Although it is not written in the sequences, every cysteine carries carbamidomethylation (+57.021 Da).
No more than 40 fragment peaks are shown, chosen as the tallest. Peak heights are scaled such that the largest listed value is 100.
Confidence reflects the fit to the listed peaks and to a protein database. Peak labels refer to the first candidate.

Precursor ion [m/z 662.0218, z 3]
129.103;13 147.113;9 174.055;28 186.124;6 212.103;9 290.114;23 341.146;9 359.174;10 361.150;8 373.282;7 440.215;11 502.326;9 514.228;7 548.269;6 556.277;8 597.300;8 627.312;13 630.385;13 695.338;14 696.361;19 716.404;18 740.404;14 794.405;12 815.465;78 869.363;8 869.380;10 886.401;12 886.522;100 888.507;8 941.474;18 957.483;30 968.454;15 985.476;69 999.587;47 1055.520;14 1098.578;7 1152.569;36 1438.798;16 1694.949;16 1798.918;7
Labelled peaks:
m/z 129.103: y1-H2O
m/z 147.113: y1
m/z 186.124: internal-GK
m/z 290.114: b2
m/z 341.146: internal-PEN
m/z 361.150: b3
m/z 373.282: y3
m/z 440.215: internal-PENV
m/z 502.326: y4
m/z 630.385: y5
m/z 815.465: y7
m/z 869.380: b8-NH3
m/z 886.401: b8
m/z 957.483: a9
m/z 968.454: b9-NH3
m/z 985.476: b9
m/z 999.587: y9
m/z 1152.569: b11-NH3
m/z 1438.798: y13
m/z 1694.949: y16
Candidates: {"AW[+31.9898]AGKPENVLAGQQELIK": "90%"}
Cleavages seen: 10 of 17 | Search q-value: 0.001

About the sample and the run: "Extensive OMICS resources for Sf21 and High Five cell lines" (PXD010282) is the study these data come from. The study covers Spodoptera frugiperda and Trichoplusia ni. Recorded for this sample: strain: High Five; material: cells; extract: tryptic peptides, high pH reversed-phase prefractionated; method: MaxQuant Andromeda peak list, HCD FTMS. Enzymatic digestion was performed using trypsin. Fragment m/z values are singly charged equivalents where a charge could be assigned, and as recorded otherwise.